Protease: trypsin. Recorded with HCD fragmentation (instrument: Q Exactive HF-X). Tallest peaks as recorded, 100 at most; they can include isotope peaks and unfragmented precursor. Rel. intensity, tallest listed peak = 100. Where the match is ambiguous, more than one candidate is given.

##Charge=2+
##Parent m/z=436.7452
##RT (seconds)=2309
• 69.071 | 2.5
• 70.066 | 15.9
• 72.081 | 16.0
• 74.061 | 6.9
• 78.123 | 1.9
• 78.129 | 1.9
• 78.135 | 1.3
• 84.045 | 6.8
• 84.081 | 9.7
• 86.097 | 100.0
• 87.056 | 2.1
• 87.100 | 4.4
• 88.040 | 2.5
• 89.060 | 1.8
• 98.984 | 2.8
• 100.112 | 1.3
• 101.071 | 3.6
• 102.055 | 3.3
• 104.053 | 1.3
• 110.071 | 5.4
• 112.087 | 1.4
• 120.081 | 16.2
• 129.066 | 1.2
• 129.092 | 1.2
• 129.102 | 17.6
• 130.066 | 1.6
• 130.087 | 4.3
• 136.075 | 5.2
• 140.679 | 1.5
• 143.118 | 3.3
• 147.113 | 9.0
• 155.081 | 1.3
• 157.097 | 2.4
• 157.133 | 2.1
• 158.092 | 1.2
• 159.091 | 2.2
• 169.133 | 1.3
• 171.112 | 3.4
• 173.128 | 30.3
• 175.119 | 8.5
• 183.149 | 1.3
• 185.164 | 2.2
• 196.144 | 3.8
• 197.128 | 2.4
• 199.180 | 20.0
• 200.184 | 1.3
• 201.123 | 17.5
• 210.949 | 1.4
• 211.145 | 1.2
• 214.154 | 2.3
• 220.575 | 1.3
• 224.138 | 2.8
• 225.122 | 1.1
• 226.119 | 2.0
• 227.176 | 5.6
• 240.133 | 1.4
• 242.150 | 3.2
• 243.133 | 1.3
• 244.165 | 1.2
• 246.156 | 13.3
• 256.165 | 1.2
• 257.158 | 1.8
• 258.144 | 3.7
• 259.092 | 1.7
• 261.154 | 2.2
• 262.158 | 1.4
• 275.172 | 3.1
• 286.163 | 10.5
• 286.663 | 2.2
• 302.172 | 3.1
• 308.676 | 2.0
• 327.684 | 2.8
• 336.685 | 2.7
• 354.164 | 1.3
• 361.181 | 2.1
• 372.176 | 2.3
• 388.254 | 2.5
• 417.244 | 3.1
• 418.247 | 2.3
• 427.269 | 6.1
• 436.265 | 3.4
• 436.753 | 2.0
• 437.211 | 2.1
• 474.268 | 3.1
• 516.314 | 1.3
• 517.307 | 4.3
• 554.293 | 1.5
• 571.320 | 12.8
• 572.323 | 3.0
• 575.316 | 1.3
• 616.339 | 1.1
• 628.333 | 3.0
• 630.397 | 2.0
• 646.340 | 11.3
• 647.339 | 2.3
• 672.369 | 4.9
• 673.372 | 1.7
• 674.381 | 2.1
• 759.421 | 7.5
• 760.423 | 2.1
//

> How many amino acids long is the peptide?
Number of residues: 8.

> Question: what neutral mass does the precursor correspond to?
Mass (neutral) 871.476 Da, computed as (m/z − 1.00728) × 2.

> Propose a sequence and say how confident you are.
SLTPLDAR 99%

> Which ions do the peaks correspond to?
70.066  imm P
74.061  imm T
86.097  imm L/I
87.100  imm L/I M+1
88.040  imm D
112.087  imm R-NH3
158.092  y1-NH3
173.128  a2
175.119  y1
183.149  internal-PL-CO
201.123  b2
211.145  internal-PL
246.156  y2
286.163  y5++
286.663  y5++ M+1
302.172  b3
327.684  y6-H2O++
336.685  y6++
361.181  y3
474.268  y4
554.293  y5-NH3
571.320  y5
572.323  y5 M+1
672.369  y6
673.372  y6 M+1

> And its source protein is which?
Dimethyladenosine transferase 2, mitochondrial (TFB2M, Q9H5Q4), residues 341 to 348.